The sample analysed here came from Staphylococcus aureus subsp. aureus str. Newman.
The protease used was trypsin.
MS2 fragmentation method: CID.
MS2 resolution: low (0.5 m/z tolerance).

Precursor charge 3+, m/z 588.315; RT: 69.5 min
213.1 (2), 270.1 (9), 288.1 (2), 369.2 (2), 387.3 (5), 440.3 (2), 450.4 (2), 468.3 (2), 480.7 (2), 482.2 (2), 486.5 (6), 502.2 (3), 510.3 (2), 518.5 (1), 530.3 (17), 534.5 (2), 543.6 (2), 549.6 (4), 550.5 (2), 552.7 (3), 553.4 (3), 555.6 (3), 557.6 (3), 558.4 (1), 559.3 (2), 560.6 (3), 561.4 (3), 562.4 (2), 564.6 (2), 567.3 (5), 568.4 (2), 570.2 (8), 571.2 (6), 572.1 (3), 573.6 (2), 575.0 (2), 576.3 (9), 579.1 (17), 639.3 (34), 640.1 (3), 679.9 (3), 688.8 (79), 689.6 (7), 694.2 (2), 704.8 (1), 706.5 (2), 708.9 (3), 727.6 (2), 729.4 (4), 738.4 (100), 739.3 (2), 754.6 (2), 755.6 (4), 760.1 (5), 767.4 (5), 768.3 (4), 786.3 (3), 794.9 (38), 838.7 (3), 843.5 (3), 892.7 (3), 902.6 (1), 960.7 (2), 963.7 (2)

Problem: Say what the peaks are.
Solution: 534.5 is y5; 706.5 is y7 +GD; 892.7 is y8 +W; 561.4 is y10++ +TQ; 639.3 is y12++ +VG; 688.8 is y13++ +V; 738.4 is y14++ +V; 794.9 is y15++ +I; 838.7 is y16++ +S; 486.5 is b5; 270.1 is b3-H2O

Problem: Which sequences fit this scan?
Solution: SSIVVVGTQWGDEGK(+8)GK(+8)
Reliability: 0.99